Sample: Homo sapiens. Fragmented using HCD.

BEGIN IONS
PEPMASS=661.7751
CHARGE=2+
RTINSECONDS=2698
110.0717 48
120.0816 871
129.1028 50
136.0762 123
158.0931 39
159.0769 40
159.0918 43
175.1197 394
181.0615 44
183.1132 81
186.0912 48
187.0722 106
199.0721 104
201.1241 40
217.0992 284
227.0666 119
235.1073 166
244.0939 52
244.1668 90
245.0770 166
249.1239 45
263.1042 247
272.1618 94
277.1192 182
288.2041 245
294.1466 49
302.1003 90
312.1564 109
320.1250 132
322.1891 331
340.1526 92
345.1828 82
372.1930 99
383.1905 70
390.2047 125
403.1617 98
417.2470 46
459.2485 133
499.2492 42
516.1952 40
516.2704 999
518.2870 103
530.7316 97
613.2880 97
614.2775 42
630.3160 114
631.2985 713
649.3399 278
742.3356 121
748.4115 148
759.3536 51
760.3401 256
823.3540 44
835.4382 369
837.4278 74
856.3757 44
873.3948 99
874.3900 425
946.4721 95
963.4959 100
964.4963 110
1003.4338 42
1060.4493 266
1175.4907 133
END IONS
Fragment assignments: y1 +R 175.12 | y2 +F 322.19 | y3 +H 459.25 | y4 +G 516.27 | y5 +N(+0.98) 631.30 | y6 +E 760.34 | y7 +N 874.39 | y8 +E 1003.43 | y9 +G 1060.45 | y9++ 530.73 | b2 +FD 263.10 | b3 +G 320.13 | y1-NH3 158.09 | y4-NH3 499.25 | y5-NH3 614.28 | y6-H2O 742.34 | y7-H2O 856.38 | a2 235.11 | int(GE-CO) 159.08 | int(GE) 187.07 | int(EN(+0.98)-H2O) 227.07 | int(EN) 244.09 | int(EN(+0.98)) 245.08 | int(DGE) 302.10 | imm(H) 110.07 | imm(F) 120.08
First choice: FDGENEN(+0.98)GHFR [0.95]
Elemental formula: C56H75N17O21 | Calculated mass: 1321.5323 Da | Mass error: +2.5 ppm | From protein: Neuropilin-1 (NRP1, O14786)